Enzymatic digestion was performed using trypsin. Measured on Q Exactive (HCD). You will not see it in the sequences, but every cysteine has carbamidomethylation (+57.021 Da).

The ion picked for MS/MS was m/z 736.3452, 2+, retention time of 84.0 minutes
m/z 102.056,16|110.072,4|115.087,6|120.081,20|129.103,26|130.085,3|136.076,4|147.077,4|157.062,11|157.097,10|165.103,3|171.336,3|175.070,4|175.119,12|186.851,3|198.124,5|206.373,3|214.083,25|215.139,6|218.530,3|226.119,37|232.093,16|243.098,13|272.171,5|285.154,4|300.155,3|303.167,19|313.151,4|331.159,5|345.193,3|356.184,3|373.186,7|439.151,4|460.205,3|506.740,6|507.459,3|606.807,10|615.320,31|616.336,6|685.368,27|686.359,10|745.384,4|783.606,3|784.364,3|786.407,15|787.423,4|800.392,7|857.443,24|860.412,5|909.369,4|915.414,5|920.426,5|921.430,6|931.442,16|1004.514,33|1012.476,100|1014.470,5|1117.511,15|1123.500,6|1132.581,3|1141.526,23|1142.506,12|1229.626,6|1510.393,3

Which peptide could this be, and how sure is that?
1. SSGVEPDDYFLSR (0.99)

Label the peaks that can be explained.
1012.476 -> y8, 685.368 -> y5, 129.103 -> internal GV-28, 214.083 -> b3-18, 1141.526 -> y9, 120.081 -> immonium F, 303.167 -> a4, 232.093 -> b3, 102.056 -> immonium E, 175.119 -> y1, 157.062 -> b2-18, 157.097 -> internal GV, 800.392 -> y6, 506.740 -> y8^2+, 1123.500 -> y9-18, 915.414 -> y7, 331.159 -> b4, 313.151 -> b4-18, 147.077 -> a2, 136.076 -> immonium Y, 175.070 -> b2, 460.205 -> b5
Looks chimeric with: ELPQFATGENLPR [z=2] - 272.171 -> y2, 786.407 -> y7, 857.443 -> y8, 1004.514 -> y9, 1132.581 -> y10, 1229.626 -> y11